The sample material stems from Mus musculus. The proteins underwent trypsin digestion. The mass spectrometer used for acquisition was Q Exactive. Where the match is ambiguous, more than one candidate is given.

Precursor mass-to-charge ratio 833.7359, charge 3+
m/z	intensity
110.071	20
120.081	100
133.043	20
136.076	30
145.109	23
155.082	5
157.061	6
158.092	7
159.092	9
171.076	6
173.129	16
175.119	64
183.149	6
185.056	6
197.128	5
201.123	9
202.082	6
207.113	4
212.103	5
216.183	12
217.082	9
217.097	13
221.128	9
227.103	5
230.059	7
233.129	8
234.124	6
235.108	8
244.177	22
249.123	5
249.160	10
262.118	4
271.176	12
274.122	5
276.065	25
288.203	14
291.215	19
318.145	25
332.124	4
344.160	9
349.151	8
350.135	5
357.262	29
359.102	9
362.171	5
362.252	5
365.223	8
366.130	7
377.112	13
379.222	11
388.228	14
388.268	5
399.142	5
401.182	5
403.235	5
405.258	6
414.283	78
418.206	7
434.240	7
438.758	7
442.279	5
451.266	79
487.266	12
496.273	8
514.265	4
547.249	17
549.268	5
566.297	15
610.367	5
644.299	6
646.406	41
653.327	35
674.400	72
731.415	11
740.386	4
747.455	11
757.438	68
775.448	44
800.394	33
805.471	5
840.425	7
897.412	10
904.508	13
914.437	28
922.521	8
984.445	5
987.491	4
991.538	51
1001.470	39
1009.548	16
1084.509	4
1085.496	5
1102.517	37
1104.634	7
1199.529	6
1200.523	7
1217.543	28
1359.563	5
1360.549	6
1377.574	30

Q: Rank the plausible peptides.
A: [iTRAQ4plex]-VLGPYTFSIC[Carbamidomethyl]DTSNFSDYIR
Confidence: very high

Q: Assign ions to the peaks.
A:
y1 +R 175.119
y2 +I 288.203
y3 +Y 451.266
y4 +D 566.297
y5 +S 653.327
y6 +F 800.394
y7 +N 914.437
y8 +S 1001.470
y9 +T 1102.517
y10 +D 1217.543
y11 +C[Carbamidomethyl] 1377.574
b1 +[iTRAQ4plex]-V 244.177
b2 +L 357.262
b3 +G 414.283
b5 +PY 674.400
b6 +T 775.448
b7 +F 922.521
b8 +S 1009.548
y1-NH3 158.092
y2-NH3 271.176
y3-NH3 434.240
y4-NH3 549.268
y7-NH3 897.412
y8-NH3 984.445
y9-H2O 1084.509
y9-NH3 1085.496
y10-H2O 1199.529
y10-NH3 1200.523
y11-H2O 1359.563
y11-NH3 1360.549
b6-H2O 757.438
b7-H2O 904.508
b8-H2O 991.538
a1 216.183
a5 646.406
a6 747.455
GP internal 155.082
SI-CO internal 173.129
SI internal 201.123
SN internal 202.082
FS-CO internal 207.113
DT internal 217.082
FS-H2O internal 217.097
TF-CO internal 221.128
NF-CO internal 234.124
FS internal 235.108
TF internal 249.123
NF internal 262.118
IC[Carbamidomethyl] internal 274.122
C[Carbamidomethyl]D internal 276.065
GPY internal 318.145
FSD-H2O internal 332.124
PYT-H2O internal 344.160
SNF internal 349.151
FSD internal 350.135
C[Carbamidomethyl]DT-H2O internal 359.102
PYT internal 362.171
SDY internal 366.130
C[Carbamidomethyl]DT internal 377.112
Imm-F 120.081
Imm-C(cam) 133.043
Imm-Y 136.076
tag ion 145.109

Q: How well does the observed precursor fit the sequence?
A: From the calculated m/z, 833.7376, an error of -2.0 ppm follows.

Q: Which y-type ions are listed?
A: y1, y2, y3, y4, y5, y6, y7, y8, y9, y10 and y11.

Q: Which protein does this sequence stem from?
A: Ubiquitin-like modifier-activating enzyme 1 (Uba1, Q02053), residues 269 to 288.

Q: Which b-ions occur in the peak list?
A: b1, b2, b3, b5, b6, b7 and b8.